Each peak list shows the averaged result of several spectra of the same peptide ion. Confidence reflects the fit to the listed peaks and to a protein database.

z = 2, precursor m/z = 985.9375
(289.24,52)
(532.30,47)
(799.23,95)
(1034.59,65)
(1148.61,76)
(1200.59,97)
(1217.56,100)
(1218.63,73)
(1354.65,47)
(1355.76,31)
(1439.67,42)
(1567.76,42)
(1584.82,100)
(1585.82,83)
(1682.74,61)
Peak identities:
289.24	y2
532.30	y4
1148.61	y9
1439.67	b11
1567.76	b12
1682.74	b13
1217.56	y10-H3PO4
1354.65	y11-H3PO4
799.23	y13-H3PO4++
1584.82	b13-H3PO4
1218.63	y10-H3PO4 isotope
1355.76	y11-H3PO4 isotope
1585.82	b13-H3PO4 isotope
Peptide matches: {"IYELHS[+79.9663]DEQLMKDNR": "90%", "IY[+79.9663]ELHSDEQLMKDNR": "5%"}
The fragments leave the site open.
Formula: C80H128N23O31PS | Calculated mass: 1969.8605 Da | Share of listed intensity explained: 84% | Cleavages seen: 4 of 14

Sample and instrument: Source species: Plasmodium falciparum. Spectra were acquired by CID fragmentation. Fragments were measured at unit resolution, so match them within 0.5 m/z.